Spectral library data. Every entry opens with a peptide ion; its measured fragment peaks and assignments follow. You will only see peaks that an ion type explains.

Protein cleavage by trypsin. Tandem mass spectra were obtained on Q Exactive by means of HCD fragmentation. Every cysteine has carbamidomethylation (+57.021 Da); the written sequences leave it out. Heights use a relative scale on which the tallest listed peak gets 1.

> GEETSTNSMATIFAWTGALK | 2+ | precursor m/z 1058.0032
(147.113,0.212) y1
(159.076,0.436) a2
(159.091,0.165) imm. W
(187.071,0.912) b2
(213.087,0.384) int(ET-18)
(230.113,0.205) int(TGA)
(231.097,0.213) int(ET)
(259.092,0.145) int(EE)
(260.196,0.273) y2
(316.113,0.393) b3
(331.233,0.146) y3
(388.255,0.699) y4
(399.150,0.200) b4-18
(417.162,0.278) b4
(486.185,0.199) b5-18
(489.302,0.946) y5
(675.382,0.824) y6
(746.419,0.672) y7
(893.487,1.000) y8
(1006.572,0.409) y9
(1107.619,0.609) y10
(1178.656,0.763) y11
(1309.697,0.406) y12
(1310.701,0.436) y12+i
(1396.730,0.380) y13
(1397.728,0.595) y13+i
(1510.773,0.310) y14
(1511.774,0.356) y14+i
(1611.820,0.185) y15
(1612.822,0.282) y15+i
(1680.836,0.141) y16-18
(1698.852,0.829) y16
Assignment confidence: firm, 99%